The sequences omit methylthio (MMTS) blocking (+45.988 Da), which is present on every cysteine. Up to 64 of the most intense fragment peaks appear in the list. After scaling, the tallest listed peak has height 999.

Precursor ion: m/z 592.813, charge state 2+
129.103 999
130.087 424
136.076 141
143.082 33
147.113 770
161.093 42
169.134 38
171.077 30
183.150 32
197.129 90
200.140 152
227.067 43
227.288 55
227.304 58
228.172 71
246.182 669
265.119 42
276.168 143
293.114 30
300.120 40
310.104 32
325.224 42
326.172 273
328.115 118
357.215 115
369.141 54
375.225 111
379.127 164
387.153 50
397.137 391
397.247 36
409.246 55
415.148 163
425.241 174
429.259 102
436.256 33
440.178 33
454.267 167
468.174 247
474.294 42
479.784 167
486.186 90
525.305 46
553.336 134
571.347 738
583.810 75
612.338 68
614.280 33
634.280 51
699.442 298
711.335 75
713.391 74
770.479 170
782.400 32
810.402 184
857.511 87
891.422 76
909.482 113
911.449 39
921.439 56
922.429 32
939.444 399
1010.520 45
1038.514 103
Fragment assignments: 129.103 y1-H2O | 147.113 y1 | 571.347 y5 | 246.182 y2 | 130.087 y1-NH3 | 939.444 b9 | 397.137 b4-H2O | 699.442 y6 | 326.172 internal-PVE | 468.174 b5-H2O | 810.402 b8 | 425.241 internal-PVEV | 770.479 y7 | 454.267 internal-KPVE | 479.784 y9++ | 415.148 b4 | 200.140 internal-AK | 553.336 y5-H2O | 328.115 b3 | 357.215 y3-H2O | 375.225 y3 | 1038.514 b10 | 429.259 y8++ | 486.186 b5 | 197.129 internal-PV | 857.511 y8 | 583.810 p-H2O++ | 711.335 b7 | 228.172 y2-H2O | 921.439 b9-H2O | 387.153 a4 | 1010.520 a10 | 227.067 b2 | 325.224 internal-KPV | 474.294 y4 | 300.120 a3 | 911.449 a9 | 169.134 internal-PV-CO | 614.280 b6 | 310.104 b3-H2O
Peptide call: [Gln->pyro-Glu]-QDTSAKPVEVK, probability 99%
Formula: C51H85N13O19 | Backbone bonds with an ion: 9 of 10 | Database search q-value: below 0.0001 | Residues whose order the peaks leave open: Q1-D2

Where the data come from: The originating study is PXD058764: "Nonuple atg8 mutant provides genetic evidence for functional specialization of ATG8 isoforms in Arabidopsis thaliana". The origin of the sample is Arabidopsis thaliana. Sample details: strain: Col-0; material: seedlings, 7-day-old; extract: streptavidin pull-down of biotinylated proteins, on-bead trypsin digest. Protease: trypsin. MS2 spectra: HCD, acquired on Orbitrap Exploris 480.